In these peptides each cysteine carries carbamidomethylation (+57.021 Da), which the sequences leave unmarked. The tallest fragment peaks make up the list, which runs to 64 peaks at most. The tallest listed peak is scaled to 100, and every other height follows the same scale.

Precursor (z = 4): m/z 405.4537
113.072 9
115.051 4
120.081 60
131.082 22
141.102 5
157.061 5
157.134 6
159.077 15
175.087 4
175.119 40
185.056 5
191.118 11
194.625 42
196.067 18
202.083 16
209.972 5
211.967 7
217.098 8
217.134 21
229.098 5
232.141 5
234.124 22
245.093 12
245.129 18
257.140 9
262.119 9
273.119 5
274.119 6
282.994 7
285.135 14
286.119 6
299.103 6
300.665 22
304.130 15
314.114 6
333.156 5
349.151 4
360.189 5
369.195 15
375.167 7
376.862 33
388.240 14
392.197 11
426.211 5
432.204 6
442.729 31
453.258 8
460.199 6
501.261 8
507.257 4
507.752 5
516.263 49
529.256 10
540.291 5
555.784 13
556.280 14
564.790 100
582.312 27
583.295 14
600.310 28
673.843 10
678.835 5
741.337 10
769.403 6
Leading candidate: ASNFAPFFHPDGRR - firm, 99%
PTMs: none
Formula: C74H103N23O19
Calculated mass: 1617.7801 Da
Precursor error: +3.5 ppm
Share of listed intensity explained: 76%
Cleavages seen: 9 of 13
Precursor neutral mass: 1617.786 Da
Identified fragments: 120.081 is immonium F, 131.082 is a2, 159.077 is b2, 175.119 is y1, 194.625 is y3(2+), 202.083 is internal SN, 217.134 is internal PF-28, 234.124 is internal NF-28, 245.129 is internal PF, 257.140 is internal FH-28, 262.119 is internal NF, 273.119 is b3, 285.135 is internal FH, 300.665 is y5(2+), 333.156 is internal NFA, 349.151 is internal SNF, 360.189 is y6-18(2+), 369.195 is y6(2+), 376.862 is y9(3+), 388.240 is y3, 392.197 is internal PFF, 426.211 is internal PDGR, 432.204 is internal FFH, 442.729 is y7(2+), 507.257 is y8-18(2+), 507.752 is y8-17(2+), 516.263 is y8(2+), 529.256 is internal PFFH, 555.784 is y9-18(2+), 556.280 is y9-17(2+), 564.790 is y9(2+), 582.312 is y5-18, 583.295 is y5-17, 673.843 is y11(2+), 741.337 is internal PFFHPD

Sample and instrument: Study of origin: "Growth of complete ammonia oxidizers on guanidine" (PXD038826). Sample from Candidatus Nitrospira inopinata. The protein sample was treated with trypsin for digestion. These are HCD spectra acquired on Q Exactive HF.